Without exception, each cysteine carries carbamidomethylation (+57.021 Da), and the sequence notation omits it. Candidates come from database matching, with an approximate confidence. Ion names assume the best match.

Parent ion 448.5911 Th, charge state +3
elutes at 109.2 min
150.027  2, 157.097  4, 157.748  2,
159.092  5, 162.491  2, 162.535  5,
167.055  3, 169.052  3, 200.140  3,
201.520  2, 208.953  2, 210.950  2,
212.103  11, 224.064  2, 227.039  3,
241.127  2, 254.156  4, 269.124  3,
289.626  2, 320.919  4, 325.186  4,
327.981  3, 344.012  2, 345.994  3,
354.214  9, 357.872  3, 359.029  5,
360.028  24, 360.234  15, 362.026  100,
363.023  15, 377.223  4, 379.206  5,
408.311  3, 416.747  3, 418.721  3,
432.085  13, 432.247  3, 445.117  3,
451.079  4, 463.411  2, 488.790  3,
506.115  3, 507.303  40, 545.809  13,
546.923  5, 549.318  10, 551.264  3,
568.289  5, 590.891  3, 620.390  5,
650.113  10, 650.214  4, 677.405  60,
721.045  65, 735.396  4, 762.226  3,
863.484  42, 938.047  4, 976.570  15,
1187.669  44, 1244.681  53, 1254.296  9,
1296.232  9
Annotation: 360.234 -> y3 +GRK; 507.303 -> y4 +F; 254.156 -> y4++; 620.390 -> y5 +L; 677.405 -> y6 +G; 863.484 -> y7 +W; 432.247 -> y7++; 976.570 -> y8 +L; 488.790 -> y8++; 545.809 -> y9++ +N; 1187.669 -> y10 +P; 1244.681 -> y11 +G; 157.097 -> b2 +VG; 212.103 -> internal PN; 269.124 -> internal GPN; 325.186 -> internal PNL; 568.289 -> internal PNLWG; 159.092 -> imm(W)
Peptide: VGPNLWGLFGRK [almost certain]
Modifications: none | Calculated mass: 1342.7510 Da | Matched intensity: 47% | Observed mass: 1342.751 Da

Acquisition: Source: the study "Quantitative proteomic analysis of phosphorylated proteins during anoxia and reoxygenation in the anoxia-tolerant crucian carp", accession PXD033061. The sample comes from Carassius carassius. Sample details: material: brain; extract: phosphopeptides (TiO2 enrichment). Digestion was done with trypsin. For these measurements the instrument was Q Exactive.